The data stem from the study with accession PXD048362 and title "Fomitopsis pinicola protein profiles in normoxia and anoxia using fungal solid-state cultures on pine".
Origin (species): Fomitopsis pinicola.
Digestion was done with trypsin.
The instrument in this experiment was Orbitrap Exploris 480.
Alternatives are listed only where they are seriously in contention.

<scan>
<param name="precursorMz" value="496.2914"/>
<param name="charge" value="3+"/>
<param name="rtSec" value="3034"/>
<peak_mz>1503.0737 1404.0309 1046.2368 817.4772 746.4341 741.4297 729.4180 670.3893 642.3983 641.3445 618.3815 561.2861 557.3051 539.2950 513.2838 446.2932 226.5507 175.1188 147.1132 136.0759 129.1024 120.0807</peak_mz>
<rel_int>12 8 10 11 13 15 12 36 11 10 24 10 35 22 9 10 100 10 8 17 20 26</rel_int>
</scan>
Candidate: RGELTLAQATSIVK 90%
Formula: C64H115N19O21
Calculated monoisotopic mass: 1485.8515 Da
Mass error: +0.6 ppm
Bond coverage: 6 of 13
Source protein: Amidohydrolase-related domain-containing protein (FOMPIDRAFT_1062698, S8DWF2)
Observed mass: 1485.852 Da
Residues the ladder does not order: R1-T5, A9-T10, S11-V13
Interpreted peaks: 670.3893 [b(6)] | 557.3051 [b(5)] | 618.3815 [y(6)] | 539.2950 [b(5)-H2O] | 129.1024 [y(1)-H2O] | 741.4297 [b(7)] | 746.4341 [y(7)] | 729.4180 [y(7)-NH3] | 817.4772 [y(8)] | 642.3983 [a(6)] | 446.2932 [y(4)] | 147.1132 [y(1)]